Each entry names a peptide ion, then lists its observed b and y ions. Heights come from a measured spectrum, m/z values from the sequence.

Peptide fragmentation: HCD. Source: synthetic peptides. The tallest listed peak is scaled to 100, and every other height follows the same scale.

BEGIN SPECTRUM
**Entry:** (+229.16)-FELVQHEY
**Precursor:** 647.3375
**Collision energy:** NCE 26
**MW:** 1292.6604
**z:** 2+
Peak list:
(182.0812,2) = y1
(311.1237,3) = y2
(377.2386,2) = b1
(448.1827,26) = y3
(492.2792,45) = b6^2
(506.2812,6) = b2
(556.8005,100) = b7^2
(576.2413,4) = y4
(619.3653,20) = b3
(718.4337,32) = b4
(788.3937,1) = y6
(846.4922,97) = b5
(983.5512,9) = b6
END SPECTRUM

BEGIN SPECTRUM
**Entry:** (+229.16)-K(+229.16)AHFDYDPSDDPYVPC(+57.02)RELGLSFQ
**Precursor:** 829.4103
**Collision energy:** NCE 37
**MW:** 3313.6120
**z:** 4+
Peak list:
(147.0764,26) = y1
(294.1448,11) = y2
(381.1768,2) = y3
(398.2657,7) = b3^2
(445.9081,5) = b7^3
(471.7999,4) = b4^2
(478.2590,1) = b8^3
(529.3134,32) = b5^2
(545.6120,2) = b10^3
(583.9543,7) = b11^3
(587.4281,3) = b1
(603.8004,2) = y10^2
(610.8450,7) = b6^2
(616.3052,2) = b12^3
(658.4652,2) = b2
(668.3585,100) = b7^2
(716.8849,2) = b8^2
(760.4009,3) = b9^2
(795.5241,2) = b3
(817.9144,12) = b10^2
(875.4279,53) = b11^2
(884.4249,1) = b18^3
(923.9542,4) = b12^2
(941.1267,3) = b20^3
(978.8214,2) = b21^3
(1005.4859,4) = b13^2
(1055.0201,1) = b14^2
(1057.6195,2) = b5
(1109.5408,1) = y9
(1206.5936,27) = y10
(1220.6829,1) = b6
(1305.6620,2) = y11
(1335.7097,6) = b7
END SPECTRUM

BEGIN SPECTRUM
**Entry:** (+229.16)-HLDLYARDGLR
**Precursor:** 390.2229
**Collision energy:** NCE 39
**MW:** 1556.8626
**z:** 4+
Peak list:
(175.1190,42) = y1
(184.1182,24) = b1^2
(240.6602,2) = b2^2
(288.2030,2) = y2
(298.1737,28) = b3^2
(308.6799,2) = y5^2
(344.1985,17) = y6^2
(345.2245,41) = y3
(354.7157,1) = b4^2
(367.2291,100) = b1
(425.7301,31) = y7^2
(460.2514,12) = y4
(480.3132,6) = b2
(482.2722,38) = y8^2
(539.7856,25) = y9^2
(595.3401,20) = b3
(596.3276,9) = y10^2
(708.4242,3) = b4
END SPECTRUM

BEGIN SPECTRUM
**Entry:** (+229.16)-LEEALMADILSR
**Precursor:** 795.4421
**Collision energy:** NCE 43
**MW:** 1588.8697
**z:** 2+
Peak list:
(175.1190,60) = y1
(262.1510,15) = y2
(343.2543,34) = b1
(375.2350,11) = y3
(472.2969,30) = b2
(488.3191,100) = y4
(601.3395,32) = b3
(603.3461,6) = y5
(672.3766,41) = b4
(674.3832,5) = y6
(785.4606,41) = b5
(805.4236,5) = y7
(916.5011,11) = b6
(918.5077,4) = y8
(987.5382,4) = b7
(989.5448,9) = y9
(1102.5652,27) = b8
(1118.5874,7) = y10
(1215.6493,2) = b9
(1247.6300,7) = y11
(1415.7654,2) = b11
END SPECTRUM

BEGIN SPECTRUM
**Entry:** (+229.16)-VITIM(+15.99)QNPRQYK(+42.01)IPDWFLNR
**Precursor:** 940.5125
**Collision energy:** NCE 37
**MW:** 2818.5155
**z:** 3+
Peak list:
(175.1190,25) = y1
(289.1619,4) = y2
(329.2386,54) = b1
(368.2005,2) = y5^2
(402.2459,4) = y3
(442.3227,25) = b2
(543.3704,23) = b3
(549.3143,6) = y4
(649.8762,2) = b9^2
(656.4544,15) = b4
(735.3937,100) = y5
(803.4898,3) = b5
(850.4206,2) = y6
(880.4899,8) = b12^2
(887.9730,13) = y13^2
(931.5484,4) = b6
(937.0320,7) = b13^2
(944.9945,3) = y14^2
(947.4734,32) = y7
(1009.0237,3) = y15^2
(1043.0719,7) = b15^2
(1045.5913,4) = b7
(1060.5575,7) = y8
(1230.6630,4) = y9
(1393.7263,4) = y10
END SPECTRUM

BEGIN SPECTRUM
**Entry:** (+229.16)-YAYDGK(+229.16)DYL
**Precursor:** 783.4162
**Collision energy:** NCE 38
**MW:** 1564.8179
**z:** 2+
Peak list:
(393.2336,53) = b1
(464.2707,38) = b2
(578.8238,9) = b6^2
(627.3340,15) = b3
(636.3373,100) = b7^2
(717.8689,15) = b8^2
(742.3609,76) = b4
(767.4501,4) = y4
(799.3824,6) = b5
(824.4716,65) = y5
(939.4985,17) = y6
(1102.5618,17) = y7
(1173.5989,22) = y8
END SPECTRUM

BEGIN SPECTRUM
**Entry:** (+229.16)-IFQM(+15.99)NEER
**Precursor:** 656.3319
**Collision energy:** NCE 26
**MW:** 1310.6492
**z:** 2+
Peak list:
(175.1190,89) = y1
(304.1616,100) = y2
(343.2543,59) = b1
(490.3227,21) = b2
(618.3813,21) = b3
(765.4167,12) = b4
(822.3411,10) = y6
(879.4596,6) = b5
(969.4095,42) = y7
(1008.5022,58) = b6
(1137.5448,56) = b7
END SPECTRUM

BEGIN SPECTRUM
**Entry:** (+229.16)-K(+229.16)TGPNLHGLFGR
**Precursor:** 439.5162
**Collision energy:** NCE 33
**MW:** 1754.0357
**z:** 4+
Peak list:
(175.1190,5) = y1
(232.1404,2) = y2
(294.2177,2) = b1^2
(343.6903,17) = y6^2
(344.7415,2) = b2^2
(373.2523,20) = b3^2
(379.2088,9) = y3
(402.9168,6) = b7^3
(421.7787,1) = b4^2
(421.9240,8) = b8^3
(459.6187,1) = b9^3
(478.8001,100) = b5^2
(492.2929,10) = y4
(527.6486,2) = b11^3
(535.3422,44) = b6^2
(549.3143,65) = y5
(686.3733,13) = y6
(799.4573,2) = y7
(956.5930,1) = b5
END SPECTRUM

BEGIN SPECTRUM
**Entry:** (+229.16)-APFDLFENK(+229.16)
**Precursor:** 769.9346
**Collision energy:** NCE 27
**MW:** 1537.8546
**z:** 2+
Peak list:
(301.2073,100) = b1
(376.2757,10) = y1
(398.2601,1) = b2
(490.3187,21) = y2
(545.3285,4) = b3
(619.3613,12) = y3
(619.8346,21) = y8^2
(660.3555,58) = b4
(766.4297,14) = y4
(773.4395,8) = b5
(879.5137,43) = y5
(920.5079,5) = b6
(994.5406,4) = y6
(1049.5505,8) = b7
(1141.6091,1) = y7
(1163.5934,1) = b8
(1238.6619,42) = y8
END SPECTRUM

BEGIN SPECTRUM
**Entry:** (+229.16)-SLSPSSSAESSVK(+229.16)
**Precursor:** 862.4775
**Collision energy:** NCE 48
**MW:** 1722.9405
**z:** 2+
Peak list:
(317.2022,100) = b1
(376.2757,32) = y1
(430.2863,36) = b2
(475.3441,8) = y2
(517.3184,26) = b3
(562.3762,6) = y3
(649.4082,6) = y4
(701.4031,3) = b5
(778.4508,2) = y5
(788.4351,3) = b6
(849.4879,1) = y6
(875.4672,3) = b7
(936.5200,1) = y7
(946.5043,2) = b8
(1075.5469,1) = b9
END SPECTRUM

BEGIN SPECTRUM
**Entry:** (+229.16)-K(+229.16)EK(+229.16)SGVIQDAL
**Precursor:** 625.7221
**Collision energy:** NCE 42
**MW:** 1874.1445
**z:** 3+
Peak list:
(132.1019,49) = y1
(203.1390,22) = y2
(294.2177,4) = b1^2
(358.7390,11) = b2^2
(537.3679,9) = b3^2
(580.8840,27) = b4^2
(587.4281,9) = b1
(609.3947,76) = b5^2
(658.9289,100) = b6^2
(715.4709,36) = b7^2
(716.4707,16) = b2
(779.5002,18) = b8^2
(837.0137,49) = b9^2
END SPECTRUM

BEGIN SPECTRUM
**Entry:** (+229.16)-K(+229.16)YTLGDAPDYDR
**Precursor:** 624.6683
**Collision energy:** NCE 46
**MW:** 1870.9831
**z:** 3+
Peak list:
(175.1190,100) = y1
(290.1459,6) = y2
(294.2177,12) = b1^2
(375.7494,11) = b2^2
(426.2732,17) = b3^2
(453.2092,51) = y3
(482.8152,4) = b4^2
(511.3260,4) = b5^2
(568.2361,7) = y4
(568.8394,53) = b6^2
(587.4281,8) = b1
(604.3580,5) = b7^2
(665.2889,11) = y5
(710.3978,3) = b9^2
(736.3260,40) = y6
(750.4915,2) = b2
(908.3745,4) = y8
(1136.6716,7) = b6
(1285.5696,3) = y11
END SPECTRUM